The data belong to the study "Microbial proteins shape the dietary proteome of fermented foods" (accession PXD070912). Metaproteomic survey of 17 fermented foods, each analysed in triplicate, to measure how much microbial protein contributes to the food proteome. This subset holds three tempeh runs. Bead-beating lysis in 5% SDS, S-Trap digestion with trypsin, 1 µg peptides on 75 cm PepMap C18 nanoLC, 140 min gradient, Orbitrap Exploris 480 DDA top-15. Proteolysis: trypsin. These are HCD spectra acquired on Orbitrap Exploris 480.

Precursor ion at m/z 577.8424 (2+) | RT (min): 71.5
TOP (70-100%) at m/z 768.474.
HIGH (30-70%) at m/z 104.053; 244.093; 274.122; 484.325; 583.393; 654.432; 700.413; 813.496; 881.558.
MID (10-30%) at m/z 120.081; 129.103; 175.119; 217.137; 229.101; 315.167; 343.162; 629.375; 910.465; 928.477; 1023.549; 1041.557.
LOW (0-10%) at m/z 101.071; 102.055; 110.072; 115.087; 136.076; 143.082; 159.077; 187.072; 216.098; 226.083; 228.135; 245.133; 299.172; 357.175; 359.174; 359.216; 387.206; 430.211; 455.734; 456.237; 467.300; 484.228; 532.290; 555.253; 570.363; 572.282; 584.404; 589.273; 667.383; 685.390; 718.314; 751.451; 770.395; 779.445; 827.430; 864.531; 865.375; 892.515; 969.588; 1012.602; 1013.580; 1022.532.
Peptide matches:
1. AAMLNAVPIVR (secure)
Modified residues: none; Chemical formula: C51H91N15O13S; Monoisotopic mass: 1153.6641 Da; Intensity explained: 52%; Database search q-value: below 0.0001; Observed mass: 1153.670 Da; Stretches of unproven order: P8-V10
Annotation:
m/z 768.474: y7
m/z 484.325: y4
m/z 104.053: immonium M
m/z 881.558: y8
m/z 274.122: b3
m/z 654.432: y6
m/z 583.393: y5
m/z 217.137: ML-CO internal
m/z 175.119: y1
m/z 143.082: b2
m/z 1012.602: y9
m/z 572.282: b6
m/z 484.228: b5-NH3
m/z 115.087: a2
m/z 228.135: LN internal
m/z 299.172: LNA internal
m/z 245.133: ML internal
m/z 430.211: AMLN internal
m/z 467.300: y4-NH3
m/z 387.206: b4
m/z 751.451: y7-NH3
m/z 864.531: y8-NH3
m/z 359.174: MLN internal
Further peaks fit a co-eluting peptide: DAGVIAGLNVAR/2 at m/z 578.33, with b2 187.072, b3 244.093, b4 343.162, y6 629.375, y7 700.413, y8 813.496, y10 969.588